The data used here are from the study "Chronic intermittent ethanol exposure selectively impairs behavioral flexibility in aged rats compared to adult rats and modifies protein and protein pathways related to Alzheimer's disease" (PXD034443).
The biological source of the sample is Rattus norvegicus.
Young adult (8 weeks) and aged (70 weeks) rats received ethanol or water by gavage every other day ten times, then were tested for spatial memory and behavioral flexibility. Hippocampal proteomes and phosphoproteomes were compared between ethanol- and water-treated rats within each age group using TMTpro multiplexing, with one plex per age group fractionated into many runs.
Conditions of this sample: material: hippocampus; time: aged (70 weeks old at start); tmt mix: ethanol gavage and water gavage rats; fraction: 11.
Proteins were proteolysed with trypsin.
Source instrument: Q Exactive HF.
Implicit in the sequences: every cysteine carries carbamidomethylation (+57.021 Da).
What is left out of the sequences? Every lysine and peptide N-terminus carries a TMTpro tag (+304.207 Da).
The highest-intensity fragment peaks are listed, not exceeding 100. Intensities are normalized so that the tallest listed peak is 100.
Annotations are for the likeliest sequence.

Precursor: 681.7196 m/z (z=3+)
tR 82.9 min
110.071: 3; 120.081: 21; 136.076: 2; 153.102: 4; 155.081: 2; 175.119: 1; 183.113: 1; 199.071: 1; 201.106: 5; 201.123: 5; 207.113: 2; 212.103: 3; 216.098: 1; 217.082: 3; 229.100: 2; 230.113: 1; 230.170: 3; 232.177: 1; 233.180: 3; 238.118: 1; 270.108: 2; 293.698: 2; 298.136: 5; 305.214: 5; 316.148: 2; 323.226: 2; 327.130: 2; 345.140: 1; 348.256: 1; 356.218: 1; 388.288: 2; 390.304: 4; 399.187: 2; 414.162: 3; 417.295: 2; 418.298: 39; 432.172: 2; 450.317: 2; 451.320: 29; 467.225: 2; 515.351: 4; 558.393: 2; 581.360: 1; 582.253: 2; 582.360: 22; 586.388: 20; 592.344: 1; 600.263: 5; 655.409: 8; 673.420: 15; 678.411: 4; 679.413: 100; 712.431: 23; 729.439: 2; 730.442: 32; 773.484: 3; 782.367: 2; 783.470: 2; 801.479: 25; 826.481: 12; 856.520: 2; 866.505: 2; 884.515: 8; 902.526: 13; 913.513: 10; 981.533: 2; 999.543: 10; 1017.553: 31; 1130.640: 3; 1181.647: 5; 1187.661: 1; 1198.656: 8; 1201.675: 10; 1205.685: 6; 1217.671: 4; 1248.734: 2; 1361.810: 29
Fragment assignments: {"y3+": 679.413, "b1+": 418.298, "b5+": 730.442, "b8+": 1017.553, "y1+": 451.320, "b6+": 801.479, "b5-H2O+": 712.431, "y2+": 582.360, "Imm-F": 120.081, "b3+": 586.388, "b4+": 673.420, "b7+": 902.526, "y4+": 826.481, "y5+": 913.513, "b8-H2O+": 999.543, "b7-H2O+": 884.515, "b4-H2O+": 655.409, "whole tag": 305.214, "internal-PM-CO": 201.106, "internal-IS": 201.123, "b10+": 1217.671, "b2+": 515.351, "a1+": 390.304, "internal-TD": 217.082, "internal-GAT-H2O": 212.103, "a6+": 773.484, "b9+": 1130.640, "internal-DIS": 316.148, "internal-PM": 229.100, "a3+": 558.393, "b6-H2O+": 783.470, "internal-GATD": 345.140, "internal-IS-H2O": 183.113, "internal-ASG": 216.098, "internal-TD-H2O": 199.071, "internal-GAT": 230.113}
Shortlist:
1) LPASGATDISFPMK	very high
Modified residues: only the fixed ones
Chemical formula: C80[13C]14H153N17[15N]4O26S
Monoisotopic mass: 2042.1367 Da
Error: +0.1 ppm
Intensity explained: 77%
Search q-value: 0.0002
Measured neutral mass: 2042.137 Da
Order not shown by the fragments: none